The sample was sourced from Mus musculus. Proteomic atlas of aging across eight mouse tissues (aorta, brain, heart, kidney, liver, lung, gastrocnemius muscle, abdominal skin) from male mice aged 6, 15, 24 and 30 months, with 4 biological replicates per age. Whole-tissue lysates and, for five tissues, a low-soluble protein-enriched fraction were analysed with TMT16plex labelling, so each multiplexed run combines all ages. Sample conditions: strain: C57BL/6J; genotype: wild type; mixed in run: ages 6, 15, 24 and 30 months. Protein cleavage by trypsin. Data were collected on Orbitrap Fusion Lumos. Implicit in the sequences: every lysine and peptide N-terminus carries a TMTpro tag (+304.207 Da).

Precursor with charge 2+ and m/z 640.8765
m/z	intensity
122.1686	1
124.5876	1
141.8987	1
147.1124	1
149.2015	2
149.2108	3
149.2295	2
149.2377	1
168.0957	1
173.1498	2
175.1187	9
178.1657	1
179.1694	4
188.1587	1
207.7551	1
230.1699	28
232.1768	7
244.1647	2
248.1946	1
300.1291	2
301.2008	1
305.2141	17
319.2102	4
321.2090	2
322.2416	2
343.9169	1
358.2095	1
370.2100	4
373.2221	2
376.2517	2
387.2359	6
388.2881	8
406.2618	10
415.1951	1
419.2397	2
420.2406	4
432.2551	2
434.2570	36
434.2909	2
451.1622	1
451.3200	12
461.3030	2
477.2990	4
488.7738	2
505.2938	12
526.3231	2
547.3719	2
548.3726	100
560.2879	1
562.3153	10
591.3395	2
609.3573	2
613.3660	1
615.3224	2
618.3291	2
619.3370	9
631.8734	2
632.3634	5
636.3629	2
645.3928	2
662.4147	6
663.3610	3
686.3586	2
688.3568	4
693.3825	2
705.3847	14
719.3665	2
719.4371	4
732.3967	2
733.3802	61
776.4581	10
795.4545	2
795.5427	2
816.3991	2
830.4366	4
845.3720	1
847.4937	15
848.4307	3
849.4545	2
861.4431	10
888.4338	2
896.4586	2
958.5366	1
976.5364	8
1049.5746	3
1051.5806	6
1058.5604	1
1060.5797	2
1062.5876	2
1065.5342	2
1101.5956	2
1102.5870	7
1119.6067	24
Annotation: 300.13: int. AGGN, 305.21: intact tag, 406.26: a1, 434.26: b1, 434.29: y1-NH3, 451.32: y1, 477.30: a2, 505.29: b2, 548.37: y2, 562.32: b3, 591.34: a4, 619.34: b4, 631.87: precursor-H2O²⁺, 632.36: precursor-NH3²⁺, 645.39: y3-NH3, 662.41: y3, 705.38: a5, 719.44: y4, 733.38: b5, 776.46: y5, 830.44: b6, 847.49: y6
Putative peptide: EAGGNPK [99%]
Formula: C43[13C]14H95N11[15N]4O17 | Calculated monoisotopic mass: 1279.7381 Da | Precursor error: +0.2 ppm | Source protein: Talin-1 (Tln1, P26039) | Organism: Mus musculus | Neutral mass: 1279.738 Da